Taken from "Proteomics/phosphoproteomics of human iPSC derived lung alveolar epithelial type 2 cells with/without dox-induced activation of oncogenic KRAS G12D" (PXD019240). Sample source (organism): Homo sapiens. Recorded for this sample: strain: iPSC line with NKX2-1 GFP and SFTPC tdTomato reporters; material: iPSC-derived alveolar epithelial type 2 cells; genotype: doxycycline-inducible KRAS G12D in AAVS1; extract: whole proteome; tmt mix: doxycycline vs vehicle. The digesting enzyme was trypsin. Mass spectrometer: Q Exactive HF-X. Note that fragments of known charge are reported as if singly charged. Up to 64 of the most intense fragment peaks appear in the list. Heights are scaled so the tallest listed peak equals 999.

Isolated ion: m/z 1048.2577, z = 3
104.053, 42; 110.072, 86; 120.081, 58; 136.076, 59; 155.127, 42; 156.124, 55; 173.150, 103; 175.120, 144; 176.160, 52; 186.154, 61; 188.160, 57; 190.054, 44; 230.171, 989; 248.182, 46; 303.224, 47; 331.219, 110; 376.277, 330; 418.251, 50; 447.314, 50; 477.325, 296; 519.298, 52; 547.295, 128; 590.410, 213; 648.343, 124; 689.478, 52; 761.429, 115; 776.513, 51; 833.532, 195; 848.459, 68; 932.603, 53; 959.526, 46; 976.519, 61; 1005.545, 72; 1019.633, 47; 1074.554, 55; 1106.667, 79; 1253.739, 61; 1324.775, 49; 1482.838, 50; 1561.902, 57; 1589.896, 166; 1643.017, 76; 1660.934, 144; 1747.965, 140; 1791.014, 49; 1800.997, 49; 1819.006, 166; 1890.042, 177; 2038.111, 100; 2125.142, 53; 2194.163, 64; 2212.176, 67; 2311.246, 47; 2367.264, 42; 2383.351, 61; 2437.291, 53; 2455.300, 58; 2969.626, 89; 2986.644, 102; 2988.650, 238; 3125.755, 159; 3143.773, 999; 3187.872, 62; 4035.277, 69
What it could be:
* [TMT6plex]-TSETLSQAGQK[TMT6plex]ASAAFSSVGSVITK[TMT6plex] - 0.99
Elemental formula: C128[13C]12H235N32[15N]3O45
Theoretical neutral mass: 3141.7490 Da
Share of listed intensity explained: 57%
Bond coverage: 21 of 24
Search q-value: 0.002
Precursor neutral mass: 3141.751 Da
Labelled peaks:
376.28 → y1
477.33 → y2
590.41 → y3
689.48 → y4
776.51 → y5
833.53 → y6
932.60 → y7
1019.63 → y8
1106.67 → y9
1253.74 → y10
1324.78 → y11
1482.84 → y13
331.22 → b1
418.25 → b2
547.30 → b3
648.34 → b4
761.43 → b5
848.46 → b6
976.52 → b7
1589.90 → b11
1660.93 → b12
1747.97 → b13
1819.01 → b14
1890.04 → b15
2367.26 → b20
1801.00 → b14-H2O
2194.16 → b18-NH3
303.22 → a1
519.30 → a3
1561.90 → a11
1791.01 → a14
120.08 → F immonium
230.17 → tag ion